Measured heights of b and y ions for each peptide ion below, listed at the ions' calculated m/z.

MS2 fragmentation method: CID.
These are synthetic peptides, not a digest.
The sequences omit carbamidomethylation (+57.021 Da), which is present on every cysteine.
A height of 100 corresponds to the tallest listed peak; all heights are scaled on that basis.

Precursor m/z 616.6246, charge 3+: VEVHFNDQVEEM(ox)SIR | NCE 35
175.119 ... 2 "y1"
188.121 ... 1 "y3++"
229.118 ... 5 "b2"
233.126 ... 1 "b4++"
261.639 ... 2 "y4++"
288.203 ... 5 "y2"
306.661 ... 1 "b5++"
326.160 ... 6 "y5++"
328.187 ... 2 "b3"
375.235 ... 18 "y3"
390.681 ... 9 "y6++"
421.196 ... 6 "b7++"
440.216 ... 15 "y7++"
465.246 ... 3 "b4"
485.225 ... 32 "b8++"
504.245 ... 7 "y8++"
522.270 ... 21 "y4"
534.759 ... 32 "b9++"
561.758 ... 2 "y9++"
599.280 ... 57 "b10++"
612.314 ... 1 "b5"
618.780 ... 1 "y10++"
651.313 ... 43 "y5"
663.802 ... 15 "b11++"
692.314 ... 3 "y11++"
726.357 ... 5 "b6"
737.319 ... 10 "b12++"
760.844 ... 2 "y12++"
780.356 ... 100 "y6"
810.378 ... 11 "y13++"
837.377 ... 7 "b14++"
841.384 ... 7 "b7"
874.899 ... 1 "y14++"
879.424 ... 19 "y7"
969.442 ... 39 "b8"
1007.483 ... 1 "y8"
1068.511 ... 19 "b9"
1122.510 ... 1 "y9"
1197.553 ... 3 "b10"
1326.596 ... 1 "b11"

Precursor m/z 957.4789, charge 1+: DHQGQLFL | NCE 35
279.170 ... 1 "y2"
381.152 ... 7 "b3"
392.254 ... 1 "y3"
438.173 ... 2 "b4"
520.313 ... 1 "y4"
566.232 ... 19 "b5"
577.334 ... 1 "y5"
679.316 ... 62 "b6"
705.393 ... 13 "y6"
826.384 ... 100 "b7"
842.452 ... 29 "y7"

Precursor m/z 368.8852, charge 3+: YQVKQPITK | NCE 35
147.113 ... 6 "y1"
181.126 ... 7 "y3++"
229.652 ... 29 "y4++"
248.160 ... 7 "y2"
260.150 ... 2 "b4++"
292.129 ... 31 "b2"
324.179 ... 8 "b5++"
357.729 ... 63 "y6++"
361.245 ... 3 "y3"
372.706 ... 1 "b6++"
391.198 ... 10 "b3"
407.263 ... 100 "y7++"
429.248 ... 2 "b7++"
458.297 ... 48 "y4"
471.293 ... 15 "y8++"
479.771 ... 2 "b8++"
519.293 ... 18 "b4"
586.356 ... 5 "y5"
647.351 ... 7 "b5"
714.451 ... 1 "y6"
744.404 ... 1 "b6"
813.519 ... 1 "y7"
857.488 ... 1 "b7"

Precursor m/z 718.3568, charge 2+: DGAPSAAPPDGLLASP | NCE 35
203.103 ... 1 "y2"
244.093 ... 2 "b3"
274.140 ... 2 "y3"
341.146 ... 1 "b4"
387.224 ... 2 "y4"
428.178 ... 3 "b5"
499.215 ... 8 "b6"
500.308 ... 4 "y5"
557.329 ... 3 "y6"
570.252 ... 71 "b7"
667.305 ... 9 "b8"
672.356 ... 10 "y7"
764.357 ... 3 "b9"
769.409 ... 4 "y8"
866.462 ... 100 "y9"
879.384 ... 3 "b10"
936.406 ... 3 "b11"
937.499 ... 9 "y10"
1008.536 ... 3 "y11"
1049.490 ... 5 "b12"
1095.568 ... 2 "y12"
1162.574 ... 9 "b13"
1192.621 ... 8 "y13"
1233.611 ... 13 "b14"
1263.658 ... 1 "y14"
1320.643 ... 15 "b15"
1320.679 ... 15 "y15"

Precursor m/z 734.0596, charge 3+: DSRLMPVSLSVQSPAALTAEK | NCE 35
276.155 ... 3 "y2"
281.166 ... 1 "y5++"
302.150 ... 1 "b5++"
347.193 ... 4 "y3"
352.203 ... 1 "y7++"
359.167 ... 1 "b3"
400.729 ... 13 "y8++"
444.245 ... 10 "y9++"
448.240 ... 19 "y4"
472.251 ... 2 "b4"
500.268 ... 8 "b9++"
543.784 ... 22 "b10++"
557.809 ... 7 "y11++"
561.324 ... 10 "y5"
593.318 ... 13 "b11++"
601.325 ... 6 "y12++"
603.292 ... 28 "b5"
632.361 ... 9 "y6"
657.348 ... 44 "b12++"
657.867 ... 44 "y13++"
700.864 ... 84 "b13++"
701.383 ... 84 "y14++"
703.398 ... 11 "y7"
749.390 ... 1 "b14++"
784.909 ... 11 "b15++"
799.413 ... 21 "b7"
799.443 ... 21 "y16++"
800.451 ... 100 "y8"
820.427 ... 6 "b16++"
864.964 ... 4 "y17++"
876.969 ... 36 "b17++"
886.445 ... 10 "b8"
887.483 ... 74 "y9"
921.506 ... 4 "y18++"
927.493 ... 10 "b18++"
963.012 ... 5 "b19++"
999.529 ... 23 "b9"
999.556 ... 23 "y19++"
1015.542 ... 71 "y10"
1027.533 ... 13 "b20++"
1043.072 ... 2 "y20++"
1086.561 ... 11 "b10"
1114.610 ... 6 "y11"
1185.630 ... 13 "b11"
1201.642 ... 4 "y12"
1313.688 ... 3 "b12"
1314.726 ... 3 "y13"
1400.720 ... 3 "b13"
1401.758 ... 2 "y14"
1568.810 ... 1 "b15"

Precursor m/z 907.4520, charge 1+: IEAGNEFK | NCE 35
294.181 ... 4 "y2"
314.171 ... 2 "b3"
423.224 ... 4 "y3"
485.235 ... 3 "b5"
537.267 ... 8 "y4"
594.288 ... 20 "y5"
614.278 ... 22 "b6"
665.325 ... 100 "y6"
761.346 ... 14 "b7"
794.368 ... 8 "y7"

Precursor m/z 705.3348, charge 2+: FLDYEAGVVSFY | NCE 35
261.160 ... 1 "b2"
329.150 ... 12 "y2"
376.187 ... 2 "b3"
416.182 ... 15 "y3"
515.250 ... 33 "y4"
539.250 ... 3 "b4"
614.318 ... 100 "y5"
668.293 ... 13 "b5"
671.340 ... 8 "y6"
739.330 ... 7 "b6"
742.377 ... 9 "y7"
796.351 ... 4 "b7"
871.420 ... 4 "y8"
895.420 ... 40 "b8"
994.488 ... 32 "b9"
1034.483 ... 1 "y9"
1081.520 ... 4 "b10"
1149.510 ... 1 "y10"
1228.589 ... 9 "b11"
1262.594 ... 1 "y11"

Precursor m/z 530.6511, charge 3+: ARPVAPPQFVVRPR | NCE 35
175.119 ... 4 "y1"
214.640 ... 2 "y3++"
228.146 ... 9 "b2"
264.174 ... 1 "y4++"
272.172 ... 6 "y2"
325.198 ... 1 "b3"
345.208 ... 9 "b7++"
387.243 ... 8 "y6++"
409.238 ... 6 "b8++"
424.267 ... 3 "b4"
428.273 ... 4 "y3"
451.272 ... 2 "y7++"
482.772 ... 22 "b9++"
495.304 ... 23 "b5"
527.341 ... 1 "y4"
548.325 ... 10 "y9++"
583.843 ... 12 "y10++"
592.357 ... 5 "b6"
626.410 ... 6 "y5"
633.378 ... 4 "y11++"
659.891 ... 5 "b12++"
681.904 ... 100 "y12++"
689.409 ... 9 "b7"
773.478 ... 5 "y6"
817.468 ... 9 "b8"
901.537 ... 1 "y7"
964.536 ... 10 "b9"
998.589 ... 1 "y8"
1063.605 ... 1 "b10"
1095.642 ... 1 "y9"

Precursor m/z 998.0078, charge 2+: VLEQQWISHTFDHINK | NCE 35
342.202 ... 2 "b3"
374.240 ... 5 "y3"
470.261 ... 4 "b4"
506.254 ... 1 "y8++"
511.299 ... 51 "y4"
549.770 ... 1 "y9++"
598.320 ... 10 "b5"
606.312 ... 1 "y10++"
626.326 ... 11 "y5"
685.349 ... 4 "b11++"
699.352 ... 2 "y11++"
742.862 ... 1 "b12++"
763.381 ... 3 "y12++"
773.394 ... 12 "y6"
784.399 ... 15 "b6"
811.392 ... 27 "b13++"
827.410 ... 14 "y13++"
867.934 ... 38 "b14++"
874.442 ... 31 "y7"
891.932 ... 15 "y14++"
897.483 ... 19 "b7"
924.955 ... 89 "b15++"
948.474 ... 8 "y15++"
984.515 ... 4 "b8"
1011.501 ... 19 "y8"
1098.533 ... 84 "y9"
1121.574 ... 16 "b9"
1211.617 ... 44 "y10"
1222.621 ... 16 "b10"
1369.690 ... 13 "b11"
1397.696 ... 38 "y11"
1484.717 ... 100 "b12"
1525.755 ... 6 "y12"
1621.776 ... 17 "b13"
1653.813 ... 1 "y13"
1734.860 ... 21 "b14"
1782.856 ... 1 "y14"
1848.903 ... 1 "b15"

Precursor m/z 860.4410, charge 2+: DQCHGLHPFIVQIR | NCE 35
244.093 ... 1 "b2"
288.203 ... 4 "y2"
404.123 ... 4 "b3"
416.262 ... 10 "y3"
473.203 ... 1 "b8++"
505.301 ... 3 "y8++"
515.330 ... 13 "y4"
541.182 ... 7 "b4"
598.204 ... 12 "b5"
603.280 ... 3 "b10++"
628.414 ... 11 "y5"
658.883 ... 10 "y11++"
711.288 ... 34 "b6"
738.898 ... 7 "y12++"
773.385 ... 5 "b13++"
775.482 ... 13 "y6"
802.928 ... 16 "y13++"
848.347 ... 46 "b7"
872.535 ... 100 "y7"
945.400 ... 4 "b8"
1009.594 ... 45 "y8"
1092.468 ... 4 "b9"
1122.678 ... 8 "y9"
1179.700 ... 22 "y10"
1205.552 ... 5 "b10"
1304.620 ... 8 "b11"
1316.759 ... 3 "y11"
1432.679 ... 3 "b12"
1476.789 ... 1 "y12"
1545.763 ... 3 "b13"